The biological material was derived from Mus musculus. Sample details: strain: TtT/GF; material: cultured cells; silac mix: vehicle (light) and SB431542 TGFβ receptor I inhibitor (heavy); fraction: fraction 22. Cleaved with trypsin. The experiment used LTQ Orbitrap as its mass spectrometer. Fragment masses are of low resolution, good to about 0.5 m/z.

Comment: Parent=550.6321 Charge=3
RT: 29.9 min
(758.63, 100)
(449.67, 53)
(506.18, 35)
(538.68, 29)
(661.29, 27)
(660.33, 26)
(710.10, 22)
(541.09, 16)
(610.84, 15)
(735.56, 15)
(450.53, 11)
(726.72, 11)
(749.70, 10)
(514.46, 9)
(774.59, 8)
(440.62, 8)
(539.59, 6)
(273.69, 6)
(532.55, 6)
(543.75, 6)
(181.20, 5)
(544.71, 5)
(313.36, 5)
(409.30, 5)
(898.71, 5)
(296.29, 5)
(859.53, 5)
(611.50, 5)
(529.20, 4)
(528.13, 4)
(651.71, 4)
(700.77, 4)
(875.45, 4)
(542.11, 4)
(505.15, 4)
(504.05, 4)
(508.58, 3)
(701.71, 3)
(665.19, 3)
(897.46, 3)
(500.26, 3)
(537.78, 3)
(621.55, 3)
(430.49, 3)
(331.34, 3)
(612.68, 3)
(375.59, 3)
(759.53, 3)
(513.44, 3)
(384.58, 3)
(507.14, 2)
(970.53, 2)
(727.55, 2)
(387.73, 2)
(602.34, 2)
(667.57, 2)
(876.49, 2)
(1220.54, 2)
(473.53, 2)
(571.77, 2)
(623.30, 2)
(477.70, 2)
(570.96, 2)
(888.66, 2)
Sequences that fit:
1) K[Label:13C(6)]PVVGQC[Carbamidomethyl]TIDHLDR[Label:13C(6)] - 0.99
Modified residues: a heavy SILAC label on K1, carbamidomethylation on C7 and a heavy SILAC label on R14 | Calculated mass: 1648.8758 Da | Error: -0.8 ppm | Matched intensity: 51% | Bond coverage: 10 of 13 | Protein's organism: Mus musculus | Residues whose order the peaks leave open: G5-C7, D10-H11
Assigned peaks:
(758.63, 100) <y13^2>
(449.67, 53) <?>
(506.18, 35) <y13^3>
(538.68, 29) <?>
(661.29, 27) <y5>
(660.33, 26) <y11^2>
(710.10, 22) <y12^2>
(541.09, 16) <?>
(610.84, 15) <y10^2>
(735.56, 15) <b13^2>
(450.53, 11) <?>
(726.72, 11) <?>
(749.70, 10) <y13-H2O^2>
(514.46, 9) <?>
(774.59, 8) <y6>
(440.62, 8) <?>
(539.59, 6) <?>
(273.69, 6) <?>
(532.55, 6) <?>
(543.75, 6) <?>
(181.20, 5) <y1>
(544.71, 5) <?>
(313.36, 5) <b3-H2O>
(409.30, 5) <y3>
(898.71, 5) <?>
(296.29, 5) <y2>
(859.53, 5) <?>
(611.50, 5) <?>
(529.20, 4) <?>
(528.13, 4) <?>
(651.71, 4) <?>
(700.77, 4) <?>
(875.45, 4) <y7>
(542.11, 4) <?>
(505.15, 4) <?>
(504.05, 4) <?>
(508.58, 3) <?>
(701.71, 3) <?>
(665.19, 3) <?>
(897.46, 3) <?>
(500.26, 3) <?>
(537.78, 3) <?>
(621.55, 3) <b11^2>
(430.49, 3) <?>
(331.34, 3) <?>
(612.68, 3) <?>
(375.59, 3) <?>
(759.53, 3) <?>
(513.44, 3) <?>
(384.58, 3) <?>
(507.14, 2) <?>
(970.53, 2) <?>
(727.55, 2) <?>
(387.73, 2) <?>
(602.34, 2) <?>
(667.57, 2) <?>
(876.49, 2) <?>
(1220.54, 2) <y10>
(473.53, 2) <?>
(571.77, 2) <?>
(623.30, 2) <?>
(477.70, 2) <?>
(570.96, 2) <?>
(888.66, 2) <?>